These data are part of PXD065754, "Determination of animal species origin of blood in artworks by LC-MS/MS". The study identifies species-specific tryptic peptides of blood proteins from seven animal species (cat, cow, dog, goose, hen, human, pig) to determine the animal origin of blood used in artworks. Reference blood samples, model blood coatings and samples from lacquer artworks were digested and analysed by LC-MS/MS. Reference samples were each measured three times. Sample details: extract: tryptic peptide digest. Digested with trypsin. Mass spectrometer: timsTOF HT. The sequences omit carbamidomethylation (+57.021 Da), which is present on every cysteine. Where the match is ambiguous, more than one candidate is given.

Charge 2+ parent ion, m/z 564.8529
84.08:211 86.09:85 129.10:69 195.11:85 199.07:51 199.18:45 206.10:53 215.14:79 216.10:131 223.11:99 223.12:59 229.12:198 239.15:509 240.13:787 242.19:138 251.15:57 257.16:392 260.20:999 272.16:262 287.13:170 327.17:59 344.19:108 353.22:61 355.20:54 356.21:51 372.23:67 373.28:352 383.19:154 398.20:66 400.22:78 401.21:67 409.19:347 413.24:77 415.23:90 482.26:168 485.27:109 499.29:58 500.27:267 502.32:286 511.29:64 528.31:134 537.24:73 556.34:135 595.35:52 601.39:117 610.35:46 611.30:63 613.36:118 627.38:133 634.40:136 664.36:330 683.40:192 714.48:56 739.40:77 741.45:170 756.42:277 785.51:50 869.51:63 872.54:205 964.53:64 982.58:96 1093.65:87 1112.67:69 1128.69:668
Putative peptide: KQSALVELLK (99%)
Mods: none
Chemical formula: C51H93N13O15
Monoisotopic mass: 1127.6914 Da
Precursor mass error: -0.1 ppm
Explained intensity: 69%
Backbone bonds with an ion: 8 of 9
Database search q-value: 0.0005
Source protein: Albumin (ALB, P49064)
Measured neutral mass: 1127.691 Da
Labelled peaks: {"84.08": "imm(K-NH3)", "86.09": "imm(L/I)", "129.10": "y1-H2O", "216.10": "int. QS", "229.12": "int. VE", "239.15": "b2-H2O", "240.13": "b2-NH3", "242.19": "y2-H2O", "257.16": "b2", "260.20": "y2", "272.16": "int. SAL", "287.13": "int. QSA", "327.17": "b3-NH3", "344.19": "b3", "373.28": "y3", "398.20": "b4-NH3", "400.22": "int. QSAL", "413.24": "int. ALVE", "415.23": "b4", "502.32": "y4", "511.29": "b5-NH3", "528.31": "b5", "556.34": "prec-NH3^2", "601.39": "y5", "610.35": "b6-NH3", "627.38": "b6", "714.48": "y6", "739.40": "b7-NH3", "756.42": "b7", "785.51": "y7", "869.51": "b8", "872.54": "y8", "982.58": "b9", "1128.69": "prec"}